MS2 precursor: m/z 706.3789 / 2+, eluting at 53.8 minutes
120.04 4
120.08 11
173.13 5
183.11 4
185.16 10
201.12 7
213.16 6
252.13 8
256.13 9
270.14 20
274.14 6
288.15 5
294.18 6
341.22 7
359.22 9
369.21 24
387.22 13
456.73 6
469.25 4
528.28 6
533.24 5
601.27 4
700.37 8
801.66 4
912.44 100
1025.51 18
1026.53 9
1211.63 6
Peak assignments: 294.18: y2, 528.28: y4, 700.37: y6, 912.44: y8, 456.73: y8^2+, 1025.51: y9, 1211.63: y11, 201.12: b2, 288.15: b3, 387.22: b4, 183.11: b2-H2O, 270.14: b3-H2O, 369.21: b4-H2O, 173.13: a2, 185.16: internal VI-CO, 213.16: internal VI, 256.13: internal SSV-H2O, 274.14: internal SSV, 120.08: imm(F)
Suggested sequence: LSSVIPDTASFFK [firm]
Mods: none | Monoisotopic mass: 1410.7395 Da | Precursor error: +2.7 ppm | Backbone bonds with an ion: 7 of 12 | Protein match: Phosphatidylinositol 3-kinase catalytic subunit type 3 (vps-34, Q9TXI7) | Protein positions: 603-615 | Residues the ladder does not order: L1-S2, P6-D7, T8-A9, S10-F11, F12-K13

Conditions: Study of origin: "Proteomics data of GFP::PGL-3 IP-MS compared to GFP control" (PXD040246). Sample species: Caenorhabditis elegans. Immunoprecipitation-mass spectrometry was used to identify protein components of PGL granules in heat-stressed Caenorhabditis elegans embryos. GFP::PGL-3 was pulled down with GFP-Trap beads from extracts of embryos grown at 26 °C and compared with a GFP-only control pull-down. Recorded for this sample: material: embryos; treatment: heat stress (26 °C); extract: GFP-Trap immunoprecipitation. Digestion enzyme: trypsin. The measurements used Orbitrap Exploris 480 as the mass spectrometer and HCD for fragmentation.